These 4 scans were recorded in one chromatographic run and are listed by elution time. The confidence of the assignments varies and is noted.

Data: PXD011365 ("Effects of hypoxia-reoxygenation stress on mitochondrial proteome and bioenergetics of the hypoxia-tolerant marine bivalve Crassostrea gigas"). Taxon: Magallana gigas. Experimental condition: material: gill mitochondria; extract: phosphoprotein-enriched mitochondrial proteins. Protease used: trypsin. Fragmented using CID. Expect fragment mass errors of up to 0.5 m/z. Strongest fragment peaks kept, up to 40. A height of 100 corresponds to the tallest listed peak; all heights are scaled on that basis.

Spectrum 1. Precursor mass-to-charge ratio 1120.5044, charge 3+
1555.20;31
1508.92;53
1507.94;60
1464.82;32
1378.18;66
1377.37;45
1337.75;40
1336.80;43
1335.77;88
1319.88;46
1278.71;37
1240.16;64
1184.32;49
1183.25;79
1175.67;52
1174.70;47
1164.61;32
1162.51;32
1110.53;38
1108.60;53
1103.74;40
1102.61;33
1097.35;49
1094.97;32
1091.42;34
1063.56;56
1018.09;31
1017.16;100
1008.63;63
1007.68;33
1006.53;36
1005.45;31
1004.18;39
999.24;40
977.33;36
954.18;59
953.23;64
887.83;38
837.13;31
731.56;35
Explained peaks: 731.56 is y7, 837.13 is y18²⁺, 887.83 is y19²⁺, 953.23 is y20²⁺, 1006.53 is y10, 1017.16 is y21²⁺, 1063.56 is y11, 1164.61 is y12, 1183.25 is y24²⁺, 1278.71 is y14, 1319.88 is y26²⁺, 1335.77 is y15, 1336.80 is y15+i, 1377.37 is y27²⁺, 1507.94 is y29²⁺
Candidate sequences:
* ESESC(pam)DC(cam)LQGFQMTHSLGGGTGSGMGTLLISK | less likely

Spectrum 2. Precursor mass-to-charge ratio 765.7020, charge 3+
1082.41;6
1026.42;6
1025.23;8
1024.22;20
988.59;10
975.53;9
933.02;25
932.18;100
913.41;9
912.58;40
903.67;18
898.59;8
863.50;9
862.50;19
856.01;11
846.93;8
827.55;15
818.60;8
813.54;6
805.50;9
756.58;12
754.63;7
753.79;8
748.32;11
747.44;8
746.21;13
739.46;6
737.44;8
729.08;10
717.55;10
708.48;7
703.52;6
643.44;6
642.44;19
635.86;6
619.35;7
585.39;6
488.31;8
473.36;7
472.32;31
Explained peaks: 472.32 is y4, 473.36 is y4+i, 585.39 is y5, 635.86 is b13²⁺, 642.44 is y6, 708.48 is b14-H2O²⁺, 717.55 is b14²⁺, 746.21 is b15²⁺, 805.50 is y7, 862.50 is y8, 863.50 is y8+i, 898.59 is b9, 903.67 is b18-H2O²⁺, 912.58 is b18²⁺, 1082.41 is y10
Candidate sequences:
* FAHDN(deam)GPASLMAGYGYGLPLSR | more likely than not

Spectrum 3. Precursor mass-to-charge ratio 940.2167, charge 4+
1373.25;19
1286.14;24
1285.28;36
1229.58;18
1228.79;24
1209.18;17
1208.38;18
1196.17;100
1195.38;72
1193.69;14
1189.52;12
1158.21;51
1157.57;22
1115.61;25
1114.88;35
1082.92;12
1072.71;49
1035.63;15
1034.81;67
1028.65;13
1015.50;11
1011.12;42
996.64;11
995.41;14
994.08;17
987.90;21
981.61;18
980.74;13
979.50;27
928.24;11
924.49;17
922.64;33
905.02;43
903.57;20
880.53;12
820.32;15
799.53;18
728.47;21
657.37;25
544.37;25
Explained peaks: 544.37 is y4, 657.37 is y5, 728.47 is y6, 799.53 is y7, 979.50 is b18²⁺, 1011.12 is b29³⁺, 1015.50 is y9, 1034.81 is b30³⁺ or b20-H2O²⁺, 1114.88 is b32³⁺, 1157.57 is b22²⁺ or y22-H2O²⁺, 1189.52 is y10 or b34-H2O³⁺, 1195.38 is b34³⁺, 1228.79 is b24²⁺, 1285.28 is b25²⁺
Candidate sequences:
* LADDVDLEQVAQETHGHVGADLAALC(pam)SEAALQQIR | about even

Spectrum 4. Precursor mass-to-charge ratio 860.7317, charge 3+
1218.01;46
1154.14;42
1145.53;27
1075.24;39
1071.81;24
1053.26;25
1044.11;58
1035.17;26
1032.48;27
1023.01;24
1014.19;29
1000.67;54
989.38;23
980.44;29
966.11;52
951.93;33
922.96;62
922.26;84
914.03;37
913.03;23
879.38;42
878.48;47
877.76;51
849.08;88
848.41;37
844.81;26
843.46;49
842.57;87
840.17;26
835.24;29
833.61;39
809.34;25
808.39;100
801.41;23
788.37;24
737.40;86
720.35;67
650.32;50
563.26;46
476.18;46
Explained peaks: 476.18 is y4, 563.26 is y5, 650.32 is y6, 720.35 is b6, 737.40 is y7, 808.39 is y8, 809.34 is y8+i, 835.24 is b7, 842.57 is b14-H2O²⁺, 879.38 is y9, 922.26 is b16²⁺, 966.11 is b17²⁺, 980.44 is y10, 1023.01 is y19²⁺, 1044.11 is b19-H2O²⁺, 1053.26 is b19²⁺, 1154.14 is y21²⁺, 1218.01 is b22²⁺
Candidate sequences:
* LC(cam)YVALDFEQEMTTAASSSSLEK | about even
* LC(cam)YVALDFETEMQTAASSSSLEK | less likely
* LC(cam)YIALDFESEMQTAASSSSLEK | less likely
Different peptides fit this precursor.